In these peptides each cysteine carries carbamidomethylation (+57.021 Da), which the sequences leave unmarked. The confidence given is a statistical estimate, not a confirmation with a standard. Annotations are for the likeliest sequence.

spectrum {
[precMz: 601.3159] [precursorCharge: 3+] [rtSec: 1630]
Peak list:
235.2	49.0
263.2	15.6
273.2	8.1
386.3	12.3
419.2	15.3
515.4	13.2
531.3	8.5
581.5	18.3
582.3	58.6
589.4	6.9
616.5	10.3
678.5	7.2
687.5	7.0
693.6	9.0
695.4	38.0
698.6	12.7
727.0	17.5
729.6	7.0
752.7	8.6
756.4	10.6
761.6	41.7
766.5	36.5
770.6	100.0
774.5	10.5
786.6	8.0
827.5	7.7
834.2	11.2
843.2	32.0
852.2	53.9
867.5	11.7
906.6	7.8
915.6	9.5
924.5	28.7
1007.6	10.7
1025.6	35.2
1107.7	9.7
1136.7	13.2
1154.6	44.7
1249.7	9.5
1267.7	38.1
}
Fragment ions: y4 = 419.2, y5 +Y = 582.3, y6 +I = 695.4, y7 +A = 766.5, y8 +T = 867.5, y9 +G = 924.5, y10 +T = 1025.6, y11 +E = 1154.6, y12 +L = 1267.7, y13 2+ +K = 698.6, y14 2+ +G = 727.0, y15 2+ +S = 770.6, y16 2+ +Y = 852.2, b2 +VY = 263.2, b11 = 1107.7, y6-NH3 = 678.5, y9-H2O = 906.6, y10-H2O = 1007.6, y12-H2O = 1249.7, y15-H2O 2+ = 761.6, y16-H2O 2+ = 843.2, a2 = 235.2
Peptide: VYSGKLETGTAIYNASK (99%)
Calculated mass: 1800.9258 Da
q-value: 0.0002
Order not fixed by the main ion series: N14-K17

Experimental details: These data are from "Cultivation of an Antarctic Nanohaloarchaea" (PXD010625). Sample conditions: run type: fraction series; organism: Candidatus Nanohaloarchaeum antarcticus with Halorubrum lacusprofundi (enrichment co-culture); material: cells (whole cell protein extract); extract: SDS-PAGE gel slice, in-gel trypsin digest; fraction: gel slice 95-175 kDa. The protease here was trypsin. The instrument was Orbitrap Fusion Lumos. Fragments were measured at unit resolution, so match them within 0.5 m/z.